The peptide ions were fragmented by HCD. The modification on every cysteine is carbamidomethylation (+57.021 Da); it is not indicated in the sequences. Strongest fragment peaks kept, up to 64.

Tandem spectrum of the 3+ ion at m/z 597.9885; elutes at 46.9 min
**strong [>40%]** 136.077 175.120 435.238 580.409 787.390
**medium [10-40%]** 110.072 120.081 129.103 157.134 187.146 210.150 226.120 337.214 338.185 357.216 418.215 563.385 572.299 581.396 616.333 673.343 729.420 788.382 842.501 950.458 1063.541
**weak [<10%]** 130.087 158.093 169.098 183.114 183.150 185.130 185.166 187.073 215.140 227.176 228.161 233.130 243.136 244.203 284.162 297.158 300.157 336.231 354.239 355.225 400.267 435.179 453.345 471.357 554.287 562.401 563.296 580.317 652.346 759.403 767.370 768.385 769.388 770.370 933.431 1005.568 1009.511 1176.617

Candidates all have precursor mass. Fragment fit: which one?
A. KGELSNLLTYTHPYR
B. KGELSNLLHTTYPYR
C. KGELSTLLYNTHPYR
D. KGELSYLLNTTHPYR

The answer is C, KGELSTLLYNTHPYR.

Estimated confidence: 99%
Fragment ions:
ion	m/z
imm(H)	110.072
imm(Y)	136.077
y1-NH3	158.093
b2-NH3	169.098
y1	175.120
int. GE	187.073
int. TL-CO	187.146
int. TL	215.140
int. LL	227.176
int. EL	243.136
b3-H2O	297.158
b6-NH3^2	300.157
y2	338.185
y3-NH3	418.215
y3	435.238
y4-H2O	554.287
y4	572.299
b6	616.333
y5	673.343
b7	729.420
y6-NH3	770.370
y6	787.390
b8	842.501
y7-NH3	933.431
y7	950.458
b9	1005.568
y8	1063.541
y9	1176.617